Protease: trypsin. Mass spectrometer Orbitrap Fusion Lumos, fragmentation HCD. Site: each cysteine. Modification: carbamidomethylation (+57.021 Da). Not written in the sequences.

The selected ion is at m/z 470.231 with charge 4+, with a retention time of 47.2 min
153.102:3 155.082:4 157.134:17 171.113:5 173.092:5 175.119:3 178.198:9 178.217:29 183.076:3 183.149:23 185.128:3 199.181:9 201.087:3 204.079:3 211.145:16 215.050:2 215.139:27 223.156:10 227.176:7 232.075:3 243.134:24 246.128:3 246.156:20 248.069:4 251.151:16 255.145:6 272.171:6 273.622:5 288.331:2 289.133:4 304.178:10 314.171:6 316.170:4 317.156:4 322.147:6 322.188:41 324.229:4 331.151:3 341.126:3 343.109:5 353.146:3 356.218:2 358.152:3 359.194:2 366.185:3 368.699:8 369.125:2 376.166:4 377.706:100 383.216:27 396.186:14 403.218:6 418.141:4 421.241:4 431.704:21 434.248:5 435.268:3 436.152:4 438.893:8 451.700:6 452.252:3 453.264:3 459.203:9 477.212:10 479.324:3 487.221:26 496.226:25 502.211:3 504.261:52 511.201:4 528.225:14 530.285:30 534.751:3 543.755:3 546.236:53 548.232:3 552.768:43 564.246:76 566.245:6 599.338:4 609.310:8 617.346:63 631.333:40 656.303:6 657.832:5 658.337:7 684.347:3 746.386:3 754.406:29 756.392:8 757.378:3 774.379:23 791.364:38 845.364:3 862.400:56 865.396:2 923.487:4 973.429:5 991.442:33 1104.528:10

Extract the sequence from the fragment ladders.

The precursor, m/z 470.231 with charge state 4+, has neutral mass 1876.895 Da.

The y ions, taken from the C-terminus, build up from water plus a proton (19.018):
y2 246.156: +227.138 = a gap that could be A + R, or L/I + N, or Q + V
y3 383.216: +137.060 = H
y4 530.285: +147.069 = F
y5 631.333: +101.048 = T
y6 791.364: +160.031 = C(+57.02)
y7 862.400: +71.036 = A
y8 991.442: +129.042 = E
y9 1104.528: +113.086 = L/I
Subtracting the last y ion from MH+: 773.37 = an open gap

b series | from N-terminus | start H+ (1.007):
b2 289.133: +288.126 = a gap that could be C(+57.02) + K
b3 376.166: +87.033 = S
b4 477.212: +101.046 = T
b5 564.246: +87.034 = S
b7 774.379: +210.133 = a gap that could be L/I + P

Putting the steps together: (288.126 Da)STS(210.133 Da)LEACTFH(227.138 Da). This is not a full sequence. Each L may be isoleucine.

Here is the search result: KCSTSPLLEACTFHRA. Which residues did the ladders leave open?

- KC(+57.02): calculated 288.126, observed 288.126
- PL: calculated 210.137, observed 210.133
- RA: calculated 227.138, observed 227.138
The peptide's calculated mass is 1876.892 Da.

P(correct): 99%
Marked peaks:
564.246,b5
862.400,y7
546.236,b5-H2O
552.768,y9++
631.333,y5
791.364,y6
991.442,y8
530.285,y4
215.139,int LE-CO
383.216,y3
487.221,y8-H2O++
496.226,y8++
243.134,int LE
774.379,b7
183.149,int PL-CO
431.704,y7++
246.156,y2
211.145,int PL
396.186,y6++
1104.528,y9
477.212,b4
199.181,int LL-CO
459.203,b4-H2O
438.893,y11+++
609.310,y10++
227.176,int LL
658.337,y11++ isotope
322.147,b6-H2O++
314.171,int LEA
273.622,b5-H2O++
173.092,int EA-CO
973.429,y8-H2O
657.832,y11++
316.170,y5++
324.229,int PLL
289.133,b2
376.166,b3
436.152,int CSTS
248.069,int CS
331.151,b6++
358.152,b3-H2O
746.386,a7
366.185,y3-NH3
232.075,int AC
201.087,int EA
183.076,int EA-H2O
204.079,int AC-CO
356.218,int LLE
Probable second peptide in the scan: AIHLTMPR (2+), giving y1 175.119, b2 185.128, y2 272.171, b3 322.188, y4 504.261, y5 617.346, y6 754.406